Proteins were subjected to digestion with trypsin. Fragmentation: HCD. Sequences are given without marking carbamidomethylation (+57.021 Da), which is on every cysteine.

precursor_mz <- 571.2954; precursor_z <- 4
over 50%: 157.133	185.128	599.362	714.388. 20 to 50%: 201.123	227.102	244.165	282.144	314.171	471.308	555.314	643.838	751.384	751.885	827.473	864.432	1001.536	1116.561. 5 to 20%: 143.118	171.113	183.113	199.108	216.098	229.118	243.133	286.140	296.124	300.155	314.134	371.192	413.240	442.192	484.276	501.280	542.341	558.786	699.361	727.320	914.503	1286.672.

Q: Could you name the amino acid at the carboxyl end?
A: K, lysine.

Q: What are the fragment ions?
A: 244.165 [y2 +PK]; 471.308 [y4 +AR]; 542.341 [y5 +A]; 599.362 [y6 +G]; 714.388 [y7 +D]; 827.473 [y8 +L]; 914.503 [y9 +S]; 1001.536 [y10 +S]; 1116.561 [y11 +D]; 558.786 [y11^2+]; 1286.672 [y13 +GL]; 643.838 [y13^2+]; 751.384 [y15^2+ +SQ]; 864.432 [y17^2+ +PE]; 185.128 [b2 +AL]; 314.171 [b3 +E]; 413.240 [b4 +V]; 484.276 [b5 +A]; 555.314 [b6 +A]; 699.361 [y14-NH3^2+]; 157.133 [a2]; 143.118 [internal-VA-CO]; 171.113 [internal-VA]; 183.113 [internal-SL-H2O]; 199.108 [internal-PE-CO]; 201.123 [internal-SL]; 216.098 [internal-SQ]; 227.102 [internal-PE]; 229.118 [internal-EV]; 243.133 [internal-LE]; 282.144 [internal-EVA-H2O]; 286.140 [internal-GLD]; 296.124 [internal-PES-H2O]; 300.155 [internal-EVA]; 314.134 [internal-PES]; 371.192 [internal-EVAA]; 442.192 [internal-PESQ]; 751.885 [y15^2+ isotope]

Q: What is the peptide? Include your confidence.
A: ALEVAAPESQGLDSSLDGAARPK
Confidence: confident, 99%
Lower-ranked matches: n/a

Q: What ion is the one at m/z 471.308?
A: The peak at m/z 471.308 is assigned to y4, which represents the last 4 residues (ARPK), charge 1+.

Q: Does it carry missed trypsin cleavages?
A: No site was missed.

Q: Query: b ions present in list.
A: b2, b3, b4, b5 and b6.